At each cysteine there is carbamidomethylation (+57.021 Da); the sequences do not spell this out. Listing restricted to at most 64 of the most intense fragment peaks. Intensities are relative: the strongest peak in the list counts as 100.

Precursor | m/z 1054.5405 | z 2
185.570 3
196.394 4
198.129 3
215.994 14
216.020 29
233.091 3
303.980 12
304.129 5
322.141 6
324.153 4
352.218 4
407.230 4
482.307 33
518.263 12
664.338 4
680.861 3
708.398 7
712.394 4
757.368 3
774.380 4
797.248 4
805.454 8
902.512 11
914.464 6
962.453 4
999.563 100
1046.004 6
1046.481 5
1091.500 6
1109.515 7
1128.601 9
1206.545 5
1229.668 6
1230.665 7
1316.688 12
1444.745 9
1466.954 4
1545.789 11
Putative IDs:
  YSALQTQSTEPPPPEPPRI (0.99)
Mods: none
Calculated mass: 2107.0586 Da
Mass error: +3.7 ppm
Source protein: CD99 antigen-like protein 2 (CD99L2, A1A4K1)
Protein's organism: Bos taurus
Neutral mass: 2107.066 Da
Order taken from the database: Y1-A3, L4-Q5, P14-E15, P16-I19
Peak annotations: 482.31 y4 | 708.40 y6 | 805.45 y7 | 902.51 y8 | 999.56 y9 | 1128.60 y10 | 1229.67 y11 | 1316.69 y12 | 1444.75 y13 | 1545.79 y14 | 322.14 b3 | 664.34 b6 | 1109.52 b10 | 1206.55 b11 | 233.09 b2-H2O | 304.13 b3-H2O | 774.38 b7-H2O | 962.45 b9-H2O | 1091.50 b10-H2O | 1046.00 precursor-NH3++ | 324.15 internal EPP | 518.26 internal PPPPE | 1230.67 y11 iso1

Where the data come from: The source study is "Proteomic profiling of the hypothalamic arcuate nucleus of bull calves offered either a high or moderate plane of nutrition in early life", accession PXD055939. The sample was sourced from Bos taurus. Sample details: material: hypothalamic arcuate nucleus. Proteolysis: trypsin. Spectra were acquired by HCD fragmentation; the instrument was Q Exactive HF.